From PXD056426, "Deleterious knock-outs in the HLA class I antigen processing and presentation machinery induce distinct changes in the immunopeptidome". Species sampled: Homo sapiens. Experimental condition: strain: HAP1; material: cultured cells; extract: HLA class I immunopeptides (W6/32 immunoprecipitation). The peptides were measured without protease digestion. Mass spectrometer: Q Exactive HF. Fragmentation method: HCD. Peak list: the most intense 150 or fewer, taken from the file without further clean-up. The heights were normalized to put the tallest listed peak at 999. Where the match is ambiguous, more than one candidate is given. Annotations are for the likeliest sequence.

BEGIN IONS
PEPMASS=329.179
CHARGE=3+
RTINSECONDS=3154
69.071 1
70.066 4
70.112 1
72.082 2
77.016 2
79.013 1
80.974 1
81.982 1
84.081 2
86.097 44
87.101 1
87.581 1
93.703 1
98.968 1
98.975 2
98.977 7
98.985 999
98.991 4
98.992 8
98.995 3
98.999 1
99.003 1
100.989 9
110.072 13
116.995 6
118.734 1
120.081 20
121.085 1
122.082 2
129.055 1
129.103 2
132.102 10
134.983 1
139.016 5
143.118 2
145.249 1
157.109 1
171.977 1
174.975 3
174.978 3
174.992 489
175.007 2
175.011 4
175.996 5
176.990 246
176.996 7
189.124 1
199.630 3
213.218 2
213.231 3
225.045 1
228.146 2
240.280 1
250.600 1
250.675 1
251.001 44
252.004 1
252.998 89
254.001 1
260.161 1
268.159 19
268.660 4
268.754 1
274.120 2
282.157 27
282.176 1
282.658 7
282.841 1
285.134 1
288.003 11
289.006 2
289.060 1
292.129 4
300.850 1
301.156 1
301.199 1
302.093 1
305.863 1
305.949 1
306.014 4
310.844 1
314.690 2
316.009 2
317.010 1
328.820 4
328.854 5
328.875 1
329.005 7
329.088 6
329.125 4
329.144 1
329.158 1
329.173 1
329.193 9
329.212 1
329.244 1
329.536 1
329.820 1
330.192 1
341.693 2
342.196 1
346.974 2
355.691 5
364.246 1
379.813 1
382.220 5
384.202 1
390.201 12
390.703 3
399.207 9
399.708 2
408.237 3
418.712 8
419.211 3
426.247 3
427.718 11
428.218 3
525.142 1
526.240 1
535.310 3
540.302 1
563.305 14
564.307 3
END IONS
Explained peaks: imm P = 70.066, imm L/I = 86.097, imm L/I M+1 = 87.101, imm H = 110.072, imm F = 120.081, imm F M+1 = 121.085, y1 = 132.102, y2 = 189.124, b2 = 228.146, b5^2 = 282.157, b5^2 M+1 = 282.658, a3 = 301.199, b6^2 = 355.691, b7-H2O^2 = 390.201, b7-H2O^2 M+1 = 390.703, b7^2 = 399.207, b7^2 M+1 = 399.708, b4-H2O = 408.237, b8-H2O^2 = 418.712, b8-H2O^2 M+1 = 419.211, b4 = 426.247, b8^2 = 427.718, b8^2 M+1 = 428.218, a5 = 535.310, b5 = 563.305, b5 M+1 = 564.307
Rank 1: RATPHFSGL 90%
Formula: C44H68N14O12 | Theoretical neutral mass: 984.5141 Da | Bond coverage: 6 of 8 | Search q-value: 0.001 | Protein: Elongation factor Tu, mitochondrial (TUFM, P49411) | Residues the ladder does not order: R1-A2, T3-P4